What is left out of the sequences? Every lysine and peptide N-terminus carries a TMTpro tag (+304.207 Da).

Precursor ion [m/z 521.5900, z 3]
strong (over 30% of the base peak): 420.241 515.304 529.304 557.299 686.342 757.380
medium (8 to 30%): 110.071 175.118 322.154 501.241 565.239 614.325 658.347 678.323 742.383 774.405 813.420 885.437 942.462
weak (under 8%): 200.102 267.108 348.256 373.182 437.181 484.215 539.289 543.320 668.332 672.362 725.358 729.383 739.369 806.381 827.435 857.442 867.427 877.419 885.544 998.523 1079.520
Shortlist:
#1 N(+0.98)HEAQIQDM(+15.99)R (0.99)
Modified residues: deamidation on N1 and oxidation on M9; Monoisotopic mass: 1561.7479 Da; Cleavages seen: 9 of 9; Source protein: Myosin-10 (Myh10, Q61879); Taxon: Mus musculus
Interpreted peaks: H immonium 110.071 | y1 175.118 | int AQ 200.102 | int HE 267.108 | y2 322.154 | y3-CH4SO 373.182 | b1 420.241 | y3 437.181 | y4-CH4SO 501.241 | a2 529.304 | b2-H2O 539.289 | b2 557.299 | y4 565.239 | y5-CH4SO 614.325 | a3 658.347 | b3-H2O 668.332 | y5 678.323 | b3 686.342 | a4 729.383 | b4-H2O 739.369 | y6-CH4SO 742.383 | b4 757.380 | y6 806.381 | y7-CH4SO 813.420 | a5 857.442 | b5-H2O 867.427 | y7 877.419 | b5 885.437 | y8-CH4SO 942.462 | b6 998.523 | y9-CH4SO 1079.520

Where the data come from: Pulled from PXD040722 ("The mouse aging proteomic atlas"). Taxonomy: Mus musculus. Sample details: strain: C57BL/6J; genotype: wild type; mixed in run: ages 6, 15, 24 and 30 months. Proteins were subjected to digestion with trypsin. The mass spectrometer was Orbitrap Fusion Lumos.